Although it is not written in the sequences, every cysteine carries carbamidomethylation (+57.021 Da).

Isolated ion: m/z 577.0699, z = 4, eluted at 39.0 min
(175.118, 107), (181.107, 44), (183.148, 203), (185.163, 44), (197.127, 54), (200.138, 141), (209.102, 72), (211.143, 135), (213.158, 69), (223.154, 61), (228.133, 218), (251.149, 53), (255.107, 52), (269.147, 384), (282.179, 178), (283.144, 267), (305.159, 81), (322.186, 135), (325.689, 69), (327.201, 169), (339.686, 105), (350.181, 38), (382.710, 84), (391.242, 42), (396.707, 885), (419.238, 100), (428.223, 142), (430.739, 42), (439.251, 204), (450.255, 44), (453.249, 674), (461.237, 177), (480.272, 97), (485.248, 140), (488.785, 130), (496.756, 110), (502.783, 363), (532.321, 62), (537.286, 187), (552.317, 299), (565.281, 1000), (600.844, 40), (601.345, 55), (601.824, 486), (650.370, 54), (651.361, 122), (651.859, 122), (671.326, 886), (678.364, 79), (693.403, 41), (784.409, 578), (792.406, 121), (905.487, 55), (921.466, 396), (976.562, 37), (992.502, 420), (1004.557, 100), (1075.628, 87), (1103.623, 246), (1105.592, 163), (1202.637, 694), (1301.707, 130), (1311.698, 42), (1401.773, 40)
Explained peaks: 175.118 is y1, 322.186 is y2, 485.248 is y3, 671.326 is y4, 784.409 is y5, 921.466 is y6, 461.237 is y6++, 992.502 is y7, 496.756 is y7++, 1105.592 is y8, 1202.637 is y9, 601.824 is y9++, 1301.707 is y10, 651.361 is y10++, 428.223 is b4, 565.281 is b5, 283.144 is b5++, 678.364 is b6, 339.686 is b6++, 792.406 is b7, 396.707 is b7++, 905.487 is b8, 453.249 is b8++, 1004.557 is b9, 502.783 is b9++, 1103.623 is b10, 552.317 is b10++, 600.844 is b11++, 305.159 is y2-NH3, 255.107 is b2-NH3, 537.286 is a5, 650.370 is a6, 976.562 is a9, 1075.628 is a10, 181.107 is internal AH-CO, 183.148 is internal PI-CO, 185.163 is internal LV-CO, 197.127 is internal VP, 200.138 is internal IN-CO, 209.102 is internal AH, 211.143 is internal PI, 213.158 is internal LV, 223.154 is internal HI-CO, 228.133 is internal IN, 251.149 is internal HI, 282.179 is internal PIA, 327.201 is internal NLV, 419.238 is internal PIAH, 450.255 is internal RVGH, 532.321 is internal PIAHI, 601.345 is b11++ iso1, 651.859 is y10++ iso1
Candidates:
* DRVGHINLVVPIAHIWYFR | 0.99
Calculated monoisotopic mass: 2304.2644 Da | Precursor mass error: -6.0 ppm | Share of listed intensity explained: 90% | Cleavages seen: 15 of 18 | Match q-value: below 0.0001 | From protein: DNA-directed RNA polymerase subunit beta' (rpoC, A5FIJ4) | Position in protein: 100-118 | Measured neutral mass: 2304.250 Da

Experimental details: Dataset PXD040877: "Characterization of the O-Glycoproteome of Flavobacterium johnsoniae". Sample organism: Flavobacterium johnsoniae UW101. The protease used was trypsin. Data were collected on Orbitrap Fusion Lumos.